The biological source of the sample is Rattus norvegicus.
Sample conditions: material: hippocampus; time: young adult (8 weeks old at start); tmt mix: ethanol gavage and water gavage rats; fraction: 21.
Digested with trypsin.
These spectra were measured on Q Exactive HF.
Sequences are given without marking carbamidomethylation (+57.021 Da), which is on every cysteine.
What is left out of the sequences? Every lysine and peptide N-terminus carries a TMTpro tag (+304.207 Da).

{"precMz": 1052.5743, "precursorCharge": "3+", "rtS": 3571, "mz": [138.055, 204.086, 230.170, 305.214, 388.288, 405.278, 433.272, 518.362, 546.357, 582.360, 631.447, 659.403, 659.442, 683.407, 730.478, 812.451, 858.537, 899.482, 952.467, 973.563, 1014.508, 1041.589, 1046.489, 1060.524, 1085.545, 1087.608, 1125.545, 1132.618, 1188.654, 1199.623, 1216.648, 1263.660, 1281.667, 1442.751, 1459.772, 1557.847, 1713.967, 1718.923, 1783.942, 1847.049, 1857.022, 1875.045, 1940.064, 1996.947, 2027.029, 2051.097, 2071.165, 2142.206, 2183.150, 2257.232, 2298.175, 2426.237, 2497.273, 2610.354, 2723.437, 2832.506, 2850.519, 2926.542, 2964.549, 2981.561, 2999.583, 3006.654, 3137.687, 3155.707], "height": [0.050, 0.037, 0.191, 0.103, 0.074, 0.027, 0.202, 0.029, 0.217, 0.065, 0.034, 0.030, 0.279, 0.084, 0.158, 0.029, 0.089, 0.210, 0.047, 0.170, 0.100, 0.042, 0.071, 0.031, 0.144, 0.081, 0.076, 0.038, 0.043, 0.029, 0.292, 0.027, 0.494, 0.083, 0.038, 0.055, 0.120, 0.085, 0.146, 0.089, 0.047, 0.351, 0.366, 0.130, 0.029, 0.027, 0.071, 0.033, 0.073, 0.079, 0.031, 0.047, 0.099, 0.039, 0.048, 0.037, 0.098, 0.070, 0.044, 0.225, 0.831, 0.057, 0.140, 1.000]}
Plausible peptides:
1) QLIAQDNEPEKPVADSETKM [secure, 99%]
Mods: only the fixed ones
Mass error: +0.3 ppm
Share of listed intensity explained: 68%
Cleavages seen: 17 of 19
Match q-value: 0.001
From protein: Excitatory amino acid transporter 1 (Slc1a3, P24942)
Protein's organism: Rattus norvegicus
Neutral mass: 3154.701 Da
Termini: one end was not made by the enzyme
Fragment matches: 305.214 cleaved tag, 405.278 a1, 433.272 b1, 518.362 a2, 546.357 b2, 582.360 y2, 631.447 a3, 659.403 internal PEK, 659.442 b3, 683.407 y3, 730.478 b4, 812.451 y4, 858.537 b5, 899.482 y5, 973.563 b6, 1014.508 y6, 1085.545 y7, 1087.608 b7, 1188.654 a8, 1199.623 b8-NH3, 1216.648 b8, 1263.660 y9-H2O, 1281.667 y9, 1442.751 b10, 1713.967 y10, 1847.049 a11, 1857.022 b11-H2O, 1875.045 b11, 1940.064 y12, 2051.097 y13-H2O, 2071.165 b13, 2142.206 b14, 2183.150 y14, 2257.232 b15, 2298.175 y15, 2426.237 y16, 2497.273 y17, 2610.354 y18, 2723.437 y19, 3006.654 b19, 3155.707 parent